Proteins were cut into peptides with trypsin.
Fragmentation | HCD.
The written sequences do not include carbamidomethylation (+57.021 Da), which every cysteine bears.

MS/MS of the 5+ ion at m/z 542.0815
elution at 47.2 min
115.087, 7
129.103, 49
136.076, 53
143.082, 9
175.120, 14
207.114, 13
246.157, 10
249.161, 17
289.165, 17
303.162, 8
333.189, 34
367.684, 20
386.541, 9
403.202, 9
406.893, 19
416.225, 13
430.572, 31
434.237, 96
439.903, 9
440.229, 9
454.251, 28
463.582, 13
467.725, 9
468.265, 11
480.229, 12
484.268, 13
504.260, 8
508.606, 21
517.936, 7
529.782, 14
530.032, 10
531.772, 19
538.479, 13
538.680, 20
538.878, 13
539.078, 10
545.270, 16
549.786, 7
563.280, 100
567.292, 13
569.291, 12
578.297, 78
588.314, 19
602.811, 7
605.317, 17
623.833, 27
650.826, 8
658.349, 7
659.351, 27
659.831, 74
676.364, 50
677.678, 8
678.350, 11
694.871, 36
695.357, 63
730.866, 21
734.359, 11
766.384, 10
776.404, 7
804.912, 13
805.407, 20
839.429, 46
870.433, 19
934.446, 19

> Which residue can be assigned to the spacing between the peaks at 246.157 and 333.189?
The observed gap, 87.032, agrees with the residue mass of serine (S), 87.032.

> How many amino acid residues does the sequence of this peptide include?
Length: 24 residues.

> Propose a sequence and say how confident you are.
(pyro)-QVTRHEAEKLAAAYGMKYIETSAR
Assignment confidence: firm, 99%

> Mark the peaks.
y(1)+ (175.120) | y(2)+ (246.157) | y(3)+ (333.189) | y(4)+ (434.237) | y(5)+ (563.280) | y(6)+ (676.364) | y(7)+ (839.429) | y(8)++ (484.268) | y(9)++ (549.786) | y(10)++ (578.297) | y(11)++ (659.831) | y(13)++ (730.866) | y(14)++ (766.384) | y(18)+++ (658.349) | b(5)+ (605.317) | b(5)++ (303.162) | b(6)+ (734.359) | b(6)++ (367.684) | b(7)++ (403.202) | b(8)+ (934.446) | b(8)++ (467.725) | b(9)++ (531.772) | b(10)++ (588.314) | b(11)++ (623.833) | b(11)+++ (416.225) | b(12)++ (659.351) | b(12)+++ (439.903) | b(13)++ (694.871) | b(13)+++ (463.582) | b(14)++ (776.404) | b(14)+++ (517.936) | b(15)++ (804.912) | b(16)++ (870.433) | b(18)+++ (677.678) | y(5)-H2O+ (545.270) | y(10)-H2O++ (569.291) | p-H2O^5 (538.479) | p-NH3^5 (538.680) | internal AA-CO (115.087) | internal AA (143.082) | internal YGMK (480.229) | Imm-Y (136.076) | p-NH3^5 isotope (538.878) | p-NH3^5 2nd isotope (539.078) | b(15)++ isotope (805.407)

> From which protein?
Ras-related protein Rab-39B (RAB39B, Q96DA2), residues 132 to 155.

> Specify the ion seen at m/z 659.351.
m/z 659.351, ion b(12)++, the first 12 residues (QVTRHEAEKLAA), charge 2+.